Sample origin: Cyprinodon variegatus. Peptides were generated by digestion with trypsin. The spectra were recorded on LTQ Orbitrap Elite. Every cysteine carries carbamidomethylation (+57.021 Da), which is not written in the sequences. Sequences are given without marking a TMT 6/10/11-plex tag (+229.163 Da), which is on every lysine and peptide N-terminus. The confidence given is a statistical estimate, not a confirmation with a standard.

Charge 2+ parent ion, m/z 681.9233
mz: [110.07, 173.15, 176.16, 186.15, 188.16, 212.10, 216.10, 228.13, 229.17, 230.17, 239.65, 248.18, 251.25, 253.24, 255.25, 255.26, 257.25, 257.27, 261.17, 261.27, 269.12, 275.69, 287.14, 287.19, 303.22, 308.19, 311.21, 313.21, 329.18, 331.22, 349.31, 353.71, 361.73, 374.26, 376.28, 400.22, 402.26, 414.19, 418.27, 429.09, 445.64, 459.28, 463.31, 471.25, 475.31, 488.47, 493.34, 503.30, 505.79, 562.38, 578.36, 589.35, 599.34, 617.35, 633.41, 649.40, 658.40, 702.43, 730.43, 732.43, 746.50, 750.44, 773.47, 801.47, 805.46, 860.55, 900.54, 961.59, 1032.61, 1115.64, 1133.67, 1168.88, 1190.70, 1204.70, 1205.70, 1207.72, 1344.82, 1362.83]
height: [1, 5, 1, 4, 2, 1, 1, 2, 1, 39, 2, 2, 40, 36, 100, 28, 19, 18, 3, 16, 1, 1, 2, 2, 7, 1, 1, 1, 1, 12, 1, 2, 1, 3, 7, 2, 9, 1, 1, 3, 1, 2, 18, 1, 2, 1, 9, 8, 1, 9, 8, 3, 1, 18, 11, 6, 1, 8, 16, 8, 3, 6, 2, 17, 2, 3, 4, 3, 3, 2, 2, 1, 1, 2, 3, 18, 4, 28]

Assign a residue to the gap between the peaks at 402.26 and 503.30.
gap=101.04; residue=threonine (T); residue mass=101.05

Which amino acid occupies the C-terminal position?
Lysine, symbol K.

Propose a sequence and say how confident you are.
TATNLAVSK
Confidence in the match: secure, 99%

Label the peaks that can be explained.
230.17,whole tag
269.12,int ATN-H2O
287.14,int ATN
303.22,a1
329.18,int TNL
331.22,b1
374.26,a2
376.28,y1
400.22,int ATNL
402.26,b2
463.31,y2
475.31,a3
503.30,b3
562.38,y3
589.35,a4
599.34,b4-H2O
617.35,b4
633.41,y4
702.43,a5
730.43,b5
746.50,y5
773.47,a6
801.47,b6
860.55,y6
900.54,b7
961.59,y7
1362.83,prec